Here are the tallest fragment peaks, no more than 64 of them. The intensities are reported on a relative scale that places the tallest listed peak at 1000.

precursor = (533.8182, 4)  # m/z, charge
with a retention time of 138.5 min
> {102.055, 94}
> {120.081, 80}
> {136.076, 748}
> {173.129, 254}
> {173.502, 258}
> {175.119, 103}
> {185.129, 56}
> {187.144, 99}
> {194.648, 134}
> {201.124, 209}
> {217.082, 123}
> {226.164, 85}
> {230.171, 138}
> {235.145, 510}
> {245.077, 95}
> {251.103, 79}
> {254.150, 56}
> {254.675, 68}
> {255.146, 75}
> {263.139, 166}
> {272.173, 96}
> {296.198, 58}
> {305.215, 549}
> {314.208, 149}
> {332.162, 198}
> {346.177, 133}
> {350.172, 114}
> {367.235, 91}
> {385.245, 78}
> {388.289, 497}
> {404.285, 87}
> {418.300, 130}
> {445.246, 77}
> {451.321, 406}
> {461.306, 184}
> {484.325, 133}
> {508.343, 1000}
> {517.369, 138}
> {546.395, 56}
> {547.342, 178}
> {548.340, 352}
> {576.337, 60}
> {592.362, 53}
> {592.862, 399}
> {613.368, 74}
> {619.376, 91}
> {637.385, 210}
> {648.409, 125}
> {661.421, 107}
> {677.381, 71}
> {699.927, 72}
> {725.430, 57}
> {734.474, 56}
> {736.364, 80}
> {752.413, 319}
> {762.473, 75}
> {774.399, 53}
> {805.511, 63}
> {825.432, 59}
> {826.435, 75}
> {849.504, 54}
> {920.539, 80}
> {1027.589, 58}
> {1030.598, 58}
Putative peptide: VYSILASTLK(tmtpro)DEGK(tmtpro)
Match probability: 99%
Share of listed intensity explained: 67% | Backbone bonds with an ion: 9 of 13 | Protein match: WD repeat-containing protein 1 (Wdr1, O88342) | Position in protein: 471-484 | Protein's organism: Mus musculus | Measured neutral mass: 2131.244 Da
Peak annotations: immonium E = 102.055, immonium Y = 136.076, internal-SI-CO = 173.129, internal-LA = 185.129, internal-SI = 201.124, internal-DE-CO = 217.082, y1++ = 226.164, a2 = 235.145, internal-DE = 245.077, internal-YS = 251.103, y2++ = 254.675, b2 = 263.139, internal-SIL-H2O = 296.198, whole tag = 305.215, internal-SIL = 314.208, b3-H2O = 332.162, b3 = 350.172, internal-SILA = 385.245, b4-H2O = 445.246, y1 = 451.321, y2 = 508.343, internal-LK(tmtpro) = 546.395, internal-K(tmtpro)D = 548.340, b5 = 576.337, y5++ = 592.862, y3-H2O = 619.376, y3 = 637.385, internal-LK(tmtpro)D = 661.421, internal-K(tmtpro)DE = 677.381, y7++ = 699.927, internal-STLK(tmtpro) = 734.474, y4 = 752.413, internal-TLK(tmtpro)D = 762.473

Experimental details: Sample origin: Mus musculus. Peptides were produced with trypsin as the protease. Mass spectrometer: Orbitrap Fusion. Fragmentation method: HCD.